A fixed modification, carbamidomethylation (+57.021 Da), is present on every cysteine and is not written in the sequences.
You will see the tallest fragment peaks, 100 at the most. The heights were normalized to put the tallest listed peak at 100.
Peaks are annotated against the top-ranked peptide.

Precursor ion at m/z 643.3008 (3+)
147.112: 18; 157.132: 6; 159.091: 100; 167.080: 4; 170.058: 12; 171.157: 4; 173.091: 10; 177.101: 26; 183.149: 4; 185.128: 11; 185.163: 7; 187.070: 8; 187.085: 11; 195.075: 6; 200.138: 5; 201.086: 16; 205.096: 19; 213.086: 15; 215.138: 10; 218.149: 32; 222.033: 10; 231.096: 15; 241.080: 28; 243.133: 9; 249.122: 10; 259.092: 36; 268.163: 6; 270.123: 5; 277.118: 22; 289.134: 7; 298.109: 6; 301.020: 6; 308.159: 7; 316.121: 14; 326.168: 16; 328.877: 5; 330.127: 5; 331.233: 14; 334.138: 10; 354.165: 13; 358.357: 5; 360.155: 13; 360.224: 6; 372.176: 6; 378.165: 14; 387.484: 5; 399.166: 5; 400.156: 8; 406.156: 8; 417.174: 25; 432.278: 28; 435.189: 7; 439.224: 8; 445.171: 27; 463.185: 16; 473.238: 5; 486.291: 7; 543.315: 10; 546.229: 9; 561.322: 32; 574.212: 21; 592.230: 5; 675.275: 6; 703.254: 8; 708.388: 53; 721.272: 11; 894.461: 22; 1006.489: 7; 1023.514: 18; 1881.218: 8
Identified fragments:
- 147.112: y1
- 157.132: int. LA-CO
- 159.091: immonium W
- 173.091: int. AE-CO
- 177.101: int. GF-CO
- 185.128: int. LA
- 187.070: int. EG
- 200.138: y2-H2O
- 201.086: int. AE
- 205.096: int. GF
- 215.138: int. TL
- 218.149: y2
- 231.096: a2
- 241.080: b2-H2O
- 243.133: int. EL
- 249.122: int. FE-CO
- 259.092: b2
- 277.118: int. FE
- 298.109: b3-H2O
- 331.233: y3
- 334.138: int. EGF
- 354.165: int. EEL-H2O
- 360.155: int. FET-H2O
- 372.176: int. EEL
- 378.165: int. FET
- 406.156: int. FEE
- 432.278: y4
- 435.189: a4
- 439.224: y7-NH3^2+
- 445.171: b4-H2O
- 463.185: b4
- 543.315: y5-H2O
- 561.322: y5
- 574.212: b5-H2O
- 592.230: b5
- 703.254: b6-H2O
- 708.388: y6
- 721.272: b6
- 894.461: y7
- 1006.489: y8-NH3
- 1023.514: y8
Assignment: EEGFEELAEWFETLAK
Estimated confidence: 0.99
Mods: none | Chemical formula: C89H126N18O30 | Cleavages seen: 12 of 15 | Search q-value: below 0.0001 | Species: Nitrospira moscoviensis | Residues whose order the peaks leave open: G3-F4, L7-A8

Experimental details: Organism: Nitrospira moscoviensis. Sample conditions: run type: fraction series; strain: M-1; genome: NZ_CP011801.1; material: cells; medium: NOB mineral salts medium with nitrite; setting: membrane bioreactor, steady state; extract: soluble protein fraction, high pH reversed-phase fractionated; fraction: high pH fraction 6. The peptides result from digestion with trypsin. MS used: Q Exactive.